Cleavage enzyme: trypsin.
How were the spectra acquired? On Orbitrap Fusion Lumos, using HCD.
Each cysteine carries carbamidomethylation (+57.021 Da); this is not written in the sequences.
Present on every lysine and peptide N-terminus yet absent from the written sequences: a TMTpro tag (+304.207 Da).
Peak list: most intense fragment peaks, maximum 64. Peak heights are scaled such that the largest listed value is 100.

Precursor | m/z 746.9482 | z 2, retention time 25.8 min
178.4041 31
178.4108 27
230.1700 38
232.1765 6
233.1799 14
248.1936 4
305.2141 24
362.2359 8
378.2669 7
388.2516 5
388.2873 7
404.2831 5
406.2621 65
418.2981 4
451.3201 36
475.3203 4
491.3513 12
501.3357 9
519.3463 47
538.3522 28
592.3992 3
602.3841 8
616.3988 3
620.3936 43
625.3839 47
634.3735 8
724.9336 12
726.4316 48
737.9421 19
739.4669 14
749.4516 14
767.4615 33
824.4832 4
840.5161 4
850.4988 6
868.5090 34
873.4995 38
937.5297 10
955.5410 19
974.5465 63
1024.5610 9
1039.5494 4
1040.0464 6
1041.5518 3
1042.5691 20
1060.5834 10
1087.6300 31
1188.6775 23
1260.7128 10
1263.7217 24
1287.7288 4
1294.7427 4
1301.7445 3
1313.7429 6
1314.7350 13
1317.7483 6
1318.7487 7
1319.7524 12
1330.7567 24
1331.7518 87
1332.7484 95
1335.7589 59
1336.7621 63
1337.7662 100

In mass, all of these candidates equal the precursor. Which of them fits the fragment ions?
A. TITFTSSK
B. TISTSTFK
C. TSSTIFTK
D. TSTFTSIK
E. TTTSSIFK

A

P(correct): 99%
Fragment ions: 305.2141 whole tag; 378.2669 a1; 406.2621 b1; 451.3201 y1; 491.3513 a2; 501.3357 b2-H2O; 519.3463 b2; 538.3522 y2; 592.3992 a3; 602.3841 b3-H2O; 620.3936 b3; 625.3839 y3; 726.4316 y4; 737.9421 precursor-H2O^2; 739.4669 a4; 749.4516 b4-H2O; 767.4615 b4; 840.5161 a5; 850.4988 b5-H2O; 868.5090 b5; 873.4995 y5; 937.5297 b6-H2O; 955.5410 b6; 974.5465 y6; 1024.5610 b7-H2O; 1042.5691 b7; 1087.6300 y7